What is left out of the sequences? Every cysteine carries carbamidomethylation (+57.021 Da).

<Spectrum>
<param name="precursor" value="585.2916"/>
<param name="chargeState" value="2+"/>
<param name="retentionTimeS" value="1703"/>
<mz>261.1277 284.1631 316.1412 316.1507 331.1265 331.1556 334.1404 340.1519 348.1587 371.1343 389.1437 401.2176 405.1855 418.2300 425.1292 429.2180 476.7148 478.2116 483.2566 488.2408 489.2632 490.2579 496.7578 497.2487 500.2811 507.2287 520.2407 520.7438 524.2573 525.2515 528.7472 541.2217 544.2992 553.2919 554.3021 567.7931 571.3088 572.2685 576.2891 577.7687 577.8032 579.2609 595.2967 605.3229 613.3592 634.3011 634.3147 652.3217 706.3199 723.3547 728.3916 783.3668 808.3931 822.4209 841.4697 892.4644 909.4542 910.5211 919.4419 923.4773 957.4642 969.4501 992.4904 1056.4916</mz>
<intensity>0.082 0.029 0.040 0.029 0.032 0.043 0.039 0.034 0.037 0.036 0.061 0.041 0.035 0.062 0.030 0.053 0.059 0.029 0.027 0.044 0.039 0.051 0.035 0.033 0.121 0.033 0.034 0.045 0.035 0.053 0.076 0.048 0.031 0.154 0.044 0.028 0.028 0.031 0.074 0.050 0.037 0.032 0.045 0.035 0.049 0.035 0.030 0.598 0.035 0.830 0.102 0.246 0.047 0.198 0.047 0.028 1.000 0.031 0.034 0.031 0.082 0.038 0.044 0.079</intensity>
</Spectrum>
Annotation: 524.2573 is y3 +YWR; 595.2967 is y4 +A; 652.3217 is y5 +G; 723.3547 is y6 +A; 822.4209 is y7 +V; 909.4542 is y8 +S; 1056.4916 is y9 +M[Oxidation]; 528.7472 is y9^2+; 261.1277 is b2 +IM[Oxidation]; 348.1587 is b3 +S; 507.2287 is y3-NH3; 706.3199 is y6-NH3; 992.4904 is y9-CH4SO; 520.2407 is y9-NH3^2+; 429.2180 is b4-H2O; 553.2919 is prec-CH4SO^2+; 576.2891 is prec-H2O^2+; 334.1404 is M[Oxidation]SV internal
Match: IM[Oxidation]SVAGAYWR
Certainty: 0.99
Calculated monoisotopic mass: 1168.5699 Da; Mass error: -1.1 ppm; Protein: Threonine--tRNA ligase (thrS, A0ABY0M127); Precursor neutral mass: 1168.569 Da

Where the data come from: Sample species: Flavobacterium sp. F52. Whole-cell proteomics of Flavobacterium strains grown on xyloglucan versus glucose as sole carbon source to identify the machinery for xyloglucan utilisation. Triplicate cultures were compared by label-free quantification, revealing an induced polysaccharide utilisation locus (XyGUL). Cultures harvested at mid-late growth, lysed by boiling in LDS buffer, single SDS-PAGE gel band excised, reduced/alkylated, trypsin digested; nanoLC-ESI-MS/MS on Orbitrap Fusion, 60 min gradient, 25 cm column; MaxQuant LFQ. Conditions of this sample: material: whole cells; medium: minimal A medium with glucose. Protein cleavage by trypsin. Instrument | Orbitrap Fusion.